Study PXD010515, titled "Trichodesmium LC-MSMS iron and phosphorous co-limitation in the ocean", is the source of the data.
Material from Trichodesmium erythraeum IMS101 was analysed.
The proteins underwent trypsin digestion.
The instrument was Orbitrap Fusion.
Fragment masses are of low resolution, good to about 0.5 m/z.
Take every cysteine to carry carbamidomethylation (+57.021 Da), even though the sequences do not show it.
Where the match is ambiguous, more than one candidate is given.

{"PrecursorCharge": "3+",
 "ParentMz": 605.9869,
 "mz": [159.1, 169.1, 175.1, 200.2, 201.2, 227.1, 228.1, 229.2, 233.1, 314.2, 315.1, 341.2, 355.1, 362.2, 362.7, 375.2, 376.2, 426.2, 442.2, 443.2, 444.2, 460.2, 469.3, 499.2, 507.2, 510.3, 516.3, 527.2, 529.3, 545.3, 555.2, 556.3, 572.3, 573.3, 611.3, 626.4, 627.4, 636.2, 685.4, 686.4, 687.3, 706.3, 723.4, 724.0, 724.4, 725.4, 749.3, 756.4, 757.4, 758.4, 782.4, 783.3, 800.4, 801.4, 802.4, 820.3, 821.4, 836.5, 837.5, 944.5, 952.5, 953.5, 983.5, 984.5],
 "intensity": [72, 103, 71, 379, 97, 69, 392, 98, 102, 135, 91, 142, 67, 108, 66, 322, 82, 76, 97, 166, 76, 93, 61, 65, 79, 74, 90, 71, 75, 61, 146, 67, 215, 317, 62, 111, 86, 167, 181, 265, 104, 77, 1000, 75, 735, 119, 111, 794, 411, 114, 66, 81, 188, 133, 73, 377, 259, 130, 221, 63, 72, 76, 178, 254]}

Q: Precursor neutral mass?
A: Mass (neutral) 1814.939 Da, computed as (m/z − 1.00728) × 3.

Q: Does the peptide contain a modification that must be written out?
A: Affirmative: oxidation on M15.

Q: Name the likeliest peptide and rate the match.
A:
1. MTVQLINPVAIEQGM[Oxidation]R [0.99]

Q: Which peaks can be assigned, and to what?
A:
y1: 175.1
b2: 233.1
b3-18: 314.2
y3-17: 362.2
y6^2: 375.2
b4-18: 442.2
b4-17: 443.2
b4 or y8^2: 460.2
y4: 507.2
a5: 545.3
b5-18: 555.2
b5: 573.3
y5: 636.2
b6: 686.4
b6 iso1: 687.3
y6: 749.3
b7-18: 782.4
b7-17 or y14-18^2: 783.3
b7: 800.4
y7: 820.3

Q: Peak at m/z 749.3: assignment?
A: At m/z 749.3: y6, corresponding to the last 6 residues (IEQGMR), charge 1+.

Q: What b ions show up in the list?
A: b2, b5, b6 and b7.